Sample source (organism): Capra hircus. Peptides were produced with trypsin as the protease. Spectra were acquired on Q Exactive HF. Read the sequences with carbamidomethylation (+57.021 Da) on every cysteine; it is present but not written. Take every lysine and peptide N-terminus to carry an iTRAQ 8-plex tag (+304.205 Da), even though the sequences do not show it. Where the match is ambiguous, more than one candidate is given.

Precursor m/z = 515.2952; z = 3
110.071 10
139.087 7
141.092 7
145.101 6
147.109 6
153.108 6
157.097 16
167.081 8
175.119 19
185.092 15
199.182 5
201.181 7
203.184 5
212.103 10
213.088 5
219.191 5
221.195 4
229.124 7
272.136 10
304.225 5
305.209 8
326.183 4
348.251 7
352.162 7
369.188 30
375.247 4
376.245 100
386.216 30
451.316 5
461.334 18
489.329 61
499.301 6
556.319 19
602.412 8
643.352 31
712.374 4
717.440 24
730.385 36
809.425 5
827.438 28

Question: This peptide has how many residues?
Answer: It has 12 residues.

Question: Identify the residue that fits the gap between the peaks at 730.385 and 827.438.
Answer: The gap equals 97.053 and corresponds to proline (P), which has a residue mass of 97.053.

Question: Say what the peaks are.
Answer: 157.097: int(PS-CO); 167.081: int(PS-H2O); 175.119: y1; 185.092: int(PS); 212.103: int(PN); 213.088: int(DP); 272.136: y2-NH3; 348.251: a1; 369.188: y3-NH3; 376.245: b1; 386.216: y3; 461.334: a2; 489.329: b2; 499.301: y4; 556.319: y5; 602.412: b3; 643.352: y6; 712.374: y7-H2O; 717.440: b4; 730.385: y7; 809.425: y8-H2O; 827.438: y8

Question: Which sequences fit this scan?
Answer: ALIDPSSGLPNR
Confidence in the match: very strong

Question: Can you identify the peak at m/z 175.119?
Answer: m/z 175.119 represents y1, namely the last residue (R), charge 1+.

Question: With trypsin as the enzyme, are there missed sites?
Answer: None present.

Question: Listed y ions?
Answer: y1, y3, y4, y5, y6, y7 and y8.

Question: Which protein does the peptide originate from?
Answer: Proteasome inhibitor PI31 subunit (PSMF1, A0A452FGR4), residues 226 to 237; the same sequence is also encoded elsewhere (other genes: 1).